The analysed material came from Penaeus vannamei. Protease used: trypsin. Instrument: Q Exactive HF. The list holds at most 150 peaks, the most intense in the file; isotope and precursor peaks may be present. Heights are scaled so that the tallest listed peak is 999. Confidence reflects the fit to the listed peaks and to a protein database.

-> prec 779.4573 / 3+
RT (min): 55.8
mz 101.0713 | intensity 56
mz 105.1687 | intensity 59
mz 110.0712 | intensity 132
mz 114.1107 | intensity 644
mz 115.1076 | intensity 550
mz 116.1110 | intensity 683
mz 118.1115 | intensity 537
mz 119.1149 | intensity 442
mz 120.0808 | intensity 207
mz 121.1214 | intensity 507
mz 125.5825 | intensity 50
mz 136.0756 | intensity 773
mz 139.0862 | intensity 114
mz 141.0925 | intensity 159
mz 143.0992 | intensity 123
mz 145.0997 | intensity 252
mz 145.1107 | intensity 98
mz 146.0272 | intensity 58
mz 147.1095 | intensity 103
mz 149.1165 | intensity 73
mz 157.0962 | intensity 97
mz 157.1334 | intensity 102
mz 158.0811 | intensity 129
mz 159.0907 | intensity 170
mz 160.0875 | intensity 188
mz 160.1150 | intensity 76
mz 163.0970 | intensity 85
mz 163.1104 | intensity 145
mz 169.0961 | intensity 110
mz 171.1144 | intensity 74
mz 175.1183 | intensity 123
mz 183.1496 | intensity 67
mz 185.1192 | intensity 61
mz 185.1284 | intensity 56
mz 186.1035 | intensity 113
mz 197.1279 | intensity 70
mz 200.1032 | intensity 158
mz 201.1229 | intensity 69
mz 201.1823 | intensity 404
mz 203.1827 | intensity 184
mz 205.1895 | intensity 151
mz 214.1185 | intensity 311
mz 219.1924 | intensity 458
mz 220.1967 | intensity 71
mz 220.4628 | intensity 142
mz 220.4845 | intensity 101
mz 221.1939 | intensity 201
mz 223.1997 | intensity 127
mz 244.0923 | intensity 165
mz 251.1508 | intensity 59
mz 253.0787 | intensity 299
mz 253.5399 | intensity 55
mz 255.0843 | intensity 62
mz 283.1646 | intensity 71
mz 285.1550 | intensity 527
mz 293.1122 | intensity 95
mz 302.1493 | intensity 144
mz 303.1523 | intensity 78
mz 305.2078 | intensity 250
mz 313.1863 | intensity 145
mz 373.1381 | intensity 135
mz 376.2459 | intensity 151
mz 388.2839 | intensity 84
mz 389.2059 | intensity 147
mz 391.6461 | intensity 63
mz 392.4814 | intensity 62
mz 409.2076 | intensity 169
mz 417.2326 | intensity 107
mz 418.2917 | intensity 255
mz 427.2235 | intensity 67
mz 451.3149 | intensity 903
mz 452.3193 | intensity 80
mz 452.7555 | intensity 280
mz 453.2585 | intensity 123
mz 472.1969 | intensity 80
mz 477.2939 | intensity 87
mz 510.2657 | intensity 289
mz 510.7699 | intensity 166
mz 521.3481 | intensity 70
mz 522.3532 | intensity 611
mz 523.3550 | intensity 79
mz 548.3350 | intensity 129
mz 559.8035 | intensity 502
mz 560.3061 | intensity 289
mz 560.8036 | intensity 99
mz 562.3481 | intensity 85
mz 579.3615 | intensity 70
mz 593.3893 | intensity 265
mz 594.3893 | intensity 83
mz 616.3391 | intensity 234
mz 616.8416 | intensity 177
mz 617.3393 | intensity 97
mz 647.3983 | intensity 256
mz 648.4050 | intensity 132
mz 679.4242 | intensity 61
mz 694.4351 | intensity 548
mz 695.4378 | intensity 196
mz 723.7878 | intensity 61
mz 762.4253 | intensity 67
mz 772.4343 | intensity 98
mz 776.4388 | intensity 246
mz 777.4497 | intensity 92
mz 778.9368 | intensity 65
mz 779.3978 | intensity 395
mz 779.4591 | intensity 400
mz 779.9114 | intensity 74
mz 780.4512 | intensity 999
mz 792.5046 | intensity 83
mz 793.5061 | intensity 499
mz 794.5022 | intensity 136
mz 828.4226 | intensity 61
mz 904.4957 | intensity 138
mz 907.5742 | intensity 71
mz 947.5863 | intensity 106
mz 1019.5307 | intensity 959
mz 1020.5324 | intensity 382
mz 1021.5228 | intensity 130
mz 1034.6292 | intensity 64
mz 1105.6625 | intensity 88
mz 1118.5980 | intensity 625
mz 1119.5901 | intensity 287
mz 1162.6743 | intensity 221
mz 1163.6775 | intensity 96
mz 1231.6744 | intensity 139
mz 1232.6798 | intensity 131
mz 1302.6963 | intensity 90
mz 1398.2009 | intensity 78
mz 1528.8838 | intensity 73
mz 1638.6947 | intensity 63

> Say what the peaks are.
* 451.31 = y1 +K(itraq8)
* 522.35 = y2 +A
* 593.39 = y3 +A
* 694.44 = y4 +T
* 793.51 = y5 +V
* 376.25 = b1 +(itraq8)-A
* 477.29 = b2 +T
* 548.34 = b3 +A
* 647.40 = b4 +V
* 776.44 = b5 +E
* 904.50 = b7 +GA
* 1019.53 = b8 +D
* 1118.60 = b9 +V
* 1231.67 = b10 +I
* 1302.70 = b11 +A
* 779.46 = prec^3+
* 244.09 = GAD internal
* 313.19 = IAQ internal
* 101.07 = Imm-Q
* 305.21 = whole tag
* 114.11 = reporter ion
* 115.11 = reporter ion
* 116.11 = reporter ion
* 118.11 = reporter ion
* 119.11 = reporter ion
* 121.12 = reporter ion
* 452.32 = y1 isotope
* 523.36 = y2 isotope
* 594.39 = y3 isotope
* 648.41 = b4 isotope
* 695.44 = y4 isotope
* 794.50 = y5 isotope
* 1020.53 = b8 isotope
* 1232.68 = b10 isotope

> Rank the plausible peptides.
(itraq8)-ATAVEGADVIAQLVTAAK(itraq8)
Est. probability: 99%
Could also be: none